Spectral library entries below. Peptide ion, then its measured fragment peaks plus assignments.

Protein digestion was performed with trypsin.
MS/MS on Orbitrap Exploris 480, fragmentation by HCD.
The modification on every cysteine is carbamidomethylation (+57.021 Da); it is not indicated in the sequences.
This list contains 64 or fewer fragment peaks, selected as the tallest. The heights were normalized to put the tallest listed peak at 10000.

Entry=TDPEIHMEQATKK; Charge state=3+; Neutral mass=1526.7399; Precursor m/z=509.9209
(101.071 1143) <Imm-Q>, (110.071 9927) <Imm-H>
(129.066 1539), (129.102 9316) <y1-H2O>
(130.087 1003) <y1-NH3>, (133.043 699)
(136.076 1849), (145.097 1219)
(147.112 2314) <y1>, (157.097 881)
(166.061 2524), (171.076 4023)
(175.118 1698), (187.144 2854)
(189.087 4729) <a2>, (199.107 851)
(204.080 715), (215.139 1212)
(217.081 5366) <b2>, (227.102 2542)
(232.075 770), (253.094 1014)
(261.156 1057), (273.134 2162)
(284.103 2229), (301.129 6294)
(337.668 4209), (340.186 730) <int PEI>
(368.690 1041), (396.182 1896)
(425.231 1003), (437.894 1124) <y11^3>
(438.232 1132) <y11^3 M+1>, (448.231 1689)
(455.537 966), (461.157 942)
(477.245 756) <int PEIH>, (477.788 2162)
(478.747 2944), (486.751 841) <y8^2>
(501.284 1055), (526.220 823)
(534.253 978), (543.291 1854) <y9^2>
(554.214 1846), (577.278 1855)
(605.760 1285), (607.813 767) <y10^2>
(608.296 721), (614.271 5215)
(647.332 737) <y11-H2O^2>, (656.338 9546) <y11^2>
(674.328 10000), (704.393 729) <y6>
(717.275 2031), (766.362 1028)
(781.382 995), (791.361 1129)
(811.384 951), (819.442 907)
(835.435 1489) <y7>, (890.477 1519)
(971.483 1597), (972.486 2573) <y8>
$$$$
P(correct): 0.99

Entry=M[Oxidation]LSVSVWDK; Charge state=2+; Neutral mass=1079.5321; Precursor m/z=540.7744
(101.071 1302), (102.055 575)
(104.053 588) <Imm-M>, (110.071 591)
(120.081 1796), (129.102 6719) <y1-H2O>
(130.032 535), (130.086 1030) <y1-NH3>
(136.076 1425), (147.113 2126) <y1>
(157.097 1465), (157.134 634)
(159.092 772) <Imm-W>, (159.112 622) <int SV-CO>
(169.133 3220), (173.128 770) <int LS-CO>
(175.119 1173), (183.149 1351)
(185.092 553), (185.128 679)
(187.107 618) <int SV>, (197.128 1489) <b2-CH4SO>
(201.123 999) <int LS>, (211.144 1099)
(229.119 507), (233.131 10000) <a2>
(242.150 876), (246.181 617)
(261.126 3889) <b2>, (262.139 2086) <y2>
(284.160 879) <b3-CH4SO>, (300.082 497)
(301.187 1638), (310.175 537)
(318.092 938), (330.148 609) <b3-H2O>
(348.160 1011) <b3>, (355.198 686)
(432.258 557), (448.220 3337) <y3>
(472.247 1273), (508.774 3049) <p-CH4SO^2>
(531.326 658), (532.259 731) <p-NH3^2>
(547.285 952) <y4>, (634.319 3435) <y5>
(669.303 499), (685.332 976)
(694.386 947), (733.388 2285) <y6>
(740.339 779), (773.397 589)
(781.422 2175), (798.413 493)
(802.411 667) <y7-H2O>, (820.419 8818) <y7>
(894.502 831), (895.467 972)
(896.453 985), (933.503 1351) <y8>
(943.489 2377), (967.464 542)
(970.496 626), (1034.485 845)
$$$$
P(correct): 0.99

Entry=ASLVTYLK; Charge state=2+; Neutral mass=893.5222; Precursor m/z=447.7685
(110.071 984), (113.071 433)
(116.016 1126), (120.081 10000)
(129.102 1667) <y1-H2O>, (130.086 1030) <y1-NH3>
(131.081 1515) <a2>, (133.043 3645)
(136.075 639) <Imm-Y>, (141.066 324) <b2-H2O>
(143.117 455), (147.112 2208) <y1>
(153.102 375), (159.076 1544) <b2>
(165.102 481), (166.061 693)
(173.128 779), (175.119 348)
(185.164 694), (201.103 640)
(201.125 450), (212.101 997)
(213.159 354), (219.117 571)
(221.128 1880), (229.099 852)
(243.119 641), (254.149 844) <b3-H2O>
(257.140 811), (260.196 690) <y2>
(263.113 422), (268.107 1153)
(276.171 320), (285.134 5000)
(294.181 1841), (323.173 517)
(343.016 402), (361.026 1283)
(365.218 1143), (376.167 629)
(382.186 684), (387.180 348)
(423.260 579) <y3>, (466.265 529)
(485.234 556), (505.278 834)
(513.227 2576), (523.286 3362)
(524.305 2260) <y4>, (548.281 770)
(574.320 398), (623.376 2607) <y5>
(632.303 578), (633.335 435)
(645.333 1754), (660.296 1149)
(665.299 416), (666.294 400)
(677.320 378), (683.316 1443)
(736.459 1504) <y6>, (812.379 398)
(823.490 919) <y7>, (830.383 353)
$$$$
P(correct): 0.99